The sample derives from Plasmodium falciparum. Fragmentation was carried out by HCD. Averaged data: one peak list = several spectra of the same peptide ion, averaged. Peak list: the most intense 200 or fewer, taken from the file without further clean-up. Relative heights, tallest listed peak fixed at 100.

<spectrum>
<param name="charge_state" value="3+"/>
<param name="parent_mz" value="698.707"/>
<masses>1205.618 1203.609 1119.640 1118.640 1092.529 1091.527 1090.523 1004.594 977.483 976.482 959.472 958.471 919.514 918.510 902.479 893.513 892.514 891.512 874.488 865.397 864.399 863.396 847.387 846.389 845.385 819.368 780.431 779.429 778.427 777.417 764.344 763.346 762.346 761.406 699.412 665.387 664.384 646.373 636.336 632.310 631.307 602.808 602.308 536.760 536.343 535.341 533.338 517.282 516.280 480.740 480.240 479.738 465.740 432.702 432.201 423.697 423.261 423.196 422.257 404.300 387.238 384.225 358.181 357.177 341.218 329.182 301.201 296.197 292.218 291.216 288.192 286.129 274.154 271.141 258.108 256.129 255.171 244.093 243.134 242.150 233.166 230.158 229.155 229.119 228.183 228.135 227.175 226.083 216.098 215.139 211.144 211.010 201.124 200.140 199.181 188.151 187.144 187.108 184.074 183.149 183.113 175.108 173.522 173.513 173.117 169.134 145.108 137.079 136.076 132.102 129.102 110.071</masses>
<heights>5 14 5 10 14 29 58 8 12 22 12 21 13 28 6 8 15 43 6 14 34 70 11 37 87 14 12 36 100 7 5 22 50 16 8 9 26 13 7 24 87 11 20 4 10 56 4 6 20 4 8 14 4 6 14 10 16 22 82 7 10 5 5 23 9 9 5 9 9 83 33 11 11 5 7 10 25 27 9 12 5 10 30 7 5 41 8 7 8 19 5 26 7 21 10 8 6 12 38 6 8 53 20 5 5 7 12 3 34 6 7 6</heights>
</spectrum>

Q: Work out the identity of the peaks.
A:
y1 +K[iTRAQ4plex]: 291.216
y2 +M: 422.257
y3 +L: 535.341
y4 +E: 664.384
y5 +N: 778.427
y6 +I: 891.512
y7 +L: 1004.594
y8 +N: 1118.640
b1 +[iTRAQ4plex]-E: 274.154
b2 +L: 387.238
b3 +E: 516.280
b4 +D: 631.307
b5 +M: 762.346
b6 +T: 863.396
b7 +I: 976.482
b8 +N: 1090.523
b9 +L: 1203.609
y4-H2O: 646.373
y5-NH3: 761.406
y6-NH3: 874.488
y14-NH3²⁺: 902.479
b6-H2O: 845.385
b7-H2O: 958.471
TI-CO internal: 187.144
LI-CO internal: 199.181
IN-CO internal: 200.140
TI internal: 215.139
NE-CO internal: 216.098
NE-H2O internal: 226.083
LI internal: 227.175
IN internal: 228.135
LE internal: 243.134
NE internal: 244.093
TIN internal: 329.182
INL internal: 341.218
INE internal: 357.177
intact tag: 145.108
y1 iso1: 292.218
INE internal iso1: 358.181
y2 iso1: 423.261
b3 iso1: 517.282
y3 iso1: 536.343
b4 iso1: 632.310
y4 iso1: 665.387
b5 iso1: 763.346
b5 iso2: 764.344
y5 iso1: 779.429
y5 iso2: 780.431
b6-H2O iso1: 846.389
b6-H2O iso2: 847.387
b6 iso1: 864.399
b6 iso2: 865.397
y6 iso1: 892.514
y6 iso2: 893.513
b7-H2O iso1: 959.472
b7 iso1: 977.483
b8 iso1: 1091.527
b8 iso2: 1092.529
y8 iso1: 1119.640

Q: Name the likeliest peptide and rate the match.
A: [iTRAQ4plex]-ELEDMTINLINELMK[iTRAQ4plex] [very strong, 99%]

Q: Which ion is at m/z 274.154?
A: The peak at m/z 274.154 belongs to b1, i.e. the first residue (E), charge 1+.

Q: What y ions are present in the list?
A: y1, y2, y3, y4, y5, y6, y7 and y8.

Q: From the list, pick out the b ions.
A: b1, b2, b3, b4, b5, b6, b7, b8 and b9.